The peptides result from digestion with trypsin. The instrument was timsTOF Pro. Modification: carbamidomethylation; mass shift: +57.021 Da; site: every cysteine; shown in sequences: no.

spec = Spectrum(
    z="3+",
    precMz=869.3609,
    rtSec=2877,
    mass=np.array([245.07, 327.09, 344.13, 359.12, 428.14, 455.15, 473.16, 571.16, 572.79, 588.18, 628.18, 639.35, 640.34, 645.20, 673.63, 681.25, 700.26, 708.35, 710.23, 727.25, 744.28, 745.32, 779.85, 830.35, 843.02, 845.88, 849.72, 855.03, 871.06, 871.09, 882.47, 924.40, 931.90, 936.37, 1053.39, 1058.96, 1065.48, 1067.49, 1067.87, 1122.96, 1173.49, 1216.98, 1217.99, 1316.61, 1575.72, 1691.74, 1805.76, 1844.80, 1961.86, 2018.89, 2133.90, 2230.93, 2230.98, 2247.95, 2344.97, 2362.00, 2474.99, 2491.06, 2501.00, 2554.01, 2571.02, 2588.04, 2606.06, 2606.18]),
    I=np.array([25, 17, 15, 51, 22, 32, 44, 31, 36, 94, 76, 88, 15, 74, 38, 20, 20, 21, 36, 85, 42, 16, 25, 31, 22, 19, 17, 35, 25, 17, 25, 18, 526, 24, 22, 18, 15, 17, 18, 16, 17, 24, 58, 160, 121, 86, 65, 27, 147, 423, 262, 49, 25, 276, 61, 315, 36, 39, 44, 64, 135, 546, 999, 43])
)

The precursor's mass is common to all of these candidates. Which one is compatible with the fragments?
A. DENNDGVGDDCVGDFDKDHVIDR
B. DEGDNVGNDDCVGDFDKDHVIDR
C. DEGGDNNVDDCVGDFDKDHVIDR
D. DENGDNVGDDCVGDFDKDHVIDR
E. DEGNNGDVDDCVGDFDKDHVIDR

A, i.e. DENNDGVGDDCVGDFDKDHVIDR. Matched b and y ions stand at 21 for A, 11 for B, 15 for C, 17 for D and 11 for E.

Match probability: 99%
Assigned peaks:
- 245.07: b2
- 359.12: b3
- 455.15: b4-H2O
- 473.16: b4
- 571.16: b5-NH3
- 572.79: y9^2+
- 588.18: b5
- 628.18: b6-NH3
- 639.35: y5
- 645.20: b6
- 708.35: y12^2+
- 727.25: b7-NH3
- 744.28: b7
- 779.85: y13-NH3^2+
- 845.88: y14^2+
- 882.47: y7
- 931.90: y16^2+
- 1058.96: y19-NH3^2+
- 1316.61: y11
- 1575.72: y13
- 1805.76: y15
- 1844.80: y16-H2O
- 1961.86: y17
- 2018.89: y18
- 2133.90: y19
- 2230.93: y20-NH3
- 2247.95: y20
- 2344.97: y21-NH3
- 2362.00: y21
- 2491.06: y22
- 2606.06: p